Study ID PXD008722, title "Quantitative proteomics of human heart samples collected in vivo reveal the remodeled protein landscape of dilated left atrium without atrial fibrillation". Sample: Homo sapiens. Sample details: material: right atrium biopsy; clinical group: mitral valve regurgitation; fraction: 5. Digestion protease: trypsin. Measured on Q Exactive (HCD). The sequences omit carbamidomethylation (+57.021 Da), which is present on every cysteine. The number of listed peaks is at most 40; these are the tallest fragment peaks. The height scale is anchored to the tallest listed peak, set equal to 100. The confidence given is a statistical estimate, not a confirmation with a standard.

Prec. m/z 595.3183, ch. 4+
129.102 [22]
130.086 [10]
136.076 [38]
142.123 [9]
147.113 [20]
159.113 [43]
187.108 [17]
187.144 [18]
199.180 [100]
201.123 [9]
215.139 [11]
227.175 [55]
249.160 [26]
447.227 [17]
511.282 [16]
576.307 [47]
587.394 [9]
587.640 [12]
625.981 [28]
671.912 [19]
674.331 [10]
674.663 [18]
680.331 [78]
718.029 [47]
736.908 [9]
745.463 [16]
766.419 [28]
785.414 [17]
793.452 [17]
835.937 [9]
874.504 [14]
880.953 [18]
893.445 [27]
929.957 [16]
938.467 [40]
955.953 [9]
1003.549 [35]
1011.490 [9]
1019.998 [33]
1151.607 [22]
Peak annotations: [(147.113, "y1"), (893.445, "y8"), (447.227, "y8²⁺"), (766.419, "y14²⁺"), (511.282, "y14³⁺"), (880.953, "y16²⁺"), (587.640, "y16³⁺"), (938.467, "y17²⁺"), (625.981, "y17³⁺"), (1019.998, "y18²⁺"), (680.331, "y18³⁺"), (718.029, "y19³⁺"), (227.175, "b2"), (129.102, "y1-H2O"), (130.086, "y1-NH3"), (929.957, "y17-NH3²⁺"), (1011.490, "y18-NH3²⁺"), (199.180, "a2"), (136.076, "Y immonium")]
Assignment: LLIYDNN[Deamidated]KRPSGIPDRFSGSK - 0.55; LLIYDN[Deamidated]NKRPSGIPDRFSGSK - 0.30